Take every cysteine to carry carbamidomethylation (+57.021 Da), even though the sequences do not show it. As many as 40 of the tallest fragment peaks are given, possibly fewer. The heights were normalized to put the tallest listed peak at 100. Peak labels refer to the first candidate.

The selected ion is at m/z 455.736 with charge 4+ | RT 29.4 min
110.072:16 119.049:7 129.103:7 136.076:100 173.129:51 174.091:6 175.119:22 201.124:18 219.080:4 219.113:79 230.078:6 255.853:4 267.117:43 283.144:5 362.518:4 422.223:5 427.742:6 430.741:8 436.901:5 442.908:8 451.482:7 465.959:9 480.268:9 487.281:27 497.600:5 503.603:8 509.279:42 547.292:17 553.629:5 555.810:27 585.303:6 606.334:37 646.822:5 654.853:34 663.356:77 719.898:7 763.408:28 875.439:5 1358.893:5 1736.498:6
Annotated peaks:
175.12: y1 +R
430.74: y7++
487.28: y8++ +L
555.81: y9++ +H
606.33: y10++ +T
663.36: y11++ +N
719.90: y12++ +I
480.27: y12+++
763.41: y13++ +S
509.28: y13+++
422.22: y7-NH3++
547.29: y9-NH3++
267.12: a2
451.48: precursor-NH3++++
173.13: internal SI-CO
201.12: internal SI
219.08: internal MS
110.07: immonium H
136.08: immonium Y
Candidate peptides: {"YMSINTHLGKEQSRR": "firm, 99%"}
PTMs: none; Intensity explained: 71%; Backbone bonds with an ion: 8 of 14; Precursor neutral mass: 1818.915 Da; Residues the ladder does not order: Y1-M2, G9-R14

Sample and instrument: The sample was obtained from Homo sapiens. The protein sample was treated with trypsin for digestion. The fragments were produced by HCD.